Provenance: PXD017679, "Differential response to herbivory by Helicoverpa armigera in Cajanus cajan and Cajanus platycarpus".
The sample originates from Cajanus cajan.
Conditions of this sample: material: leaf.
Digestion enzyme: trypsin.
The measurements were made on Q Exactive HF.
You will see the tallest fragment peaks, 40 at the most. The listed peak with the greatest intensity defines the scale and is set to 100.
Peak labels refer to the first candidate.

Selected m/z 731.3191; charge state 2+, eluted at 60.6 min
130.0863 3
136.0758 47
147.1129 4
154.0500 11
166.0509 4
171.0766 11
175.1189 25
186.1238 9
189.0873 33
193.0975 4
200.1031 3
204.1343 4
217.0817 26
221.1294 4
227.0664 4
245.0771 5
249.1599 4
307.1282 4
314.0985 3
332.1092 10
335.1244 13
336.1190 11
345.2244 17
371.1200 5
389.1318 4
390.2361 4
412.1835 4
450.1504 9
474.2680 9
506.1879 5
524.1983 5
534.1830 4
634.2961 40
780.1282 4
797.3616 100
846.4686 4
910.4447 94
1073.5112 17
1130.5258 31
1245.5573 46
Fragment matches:
* 175.1189 = y1 +R
* 345.2244 = y3 +GL
* 474.2680 = y4 +E
* 634.2961 = y5 +C[Carbamidomethyl]
* 797.3616 = y6 +Y
* 910.4447 = y7 +L
* 1073.5112 = y8 +Y
* 1130.5258 = y9 +G
* 1245.5573 = y10 +D
* 217.0817 = b2 +SE
* 332.1092 = b3 +D
* 389.1318 = b4 +G
* 314.0985 = b3-H2O
* 371.1200 = b4-H2O
* 534.1830 = b5-H2O
* 189.0873 = a2
* 227.0664 = int ED-H2O
* 245.0771 = int ED
* 336.1190 = int DGY
* 136.0758 = immonium Y
Interpretation: SEDGYLYC[Carbamidomethyl]EGLR
Confidence: 99%
Molecular formula: C62H92N16O23S | Monoisotopic mass: 1460.6242 Da | Precursor error: -0.4 ppm | Intensity explained: 82% | From protein: diaminopimelate decarboxylase (KK1_010118, A0A151TUY1) | Location: 73-84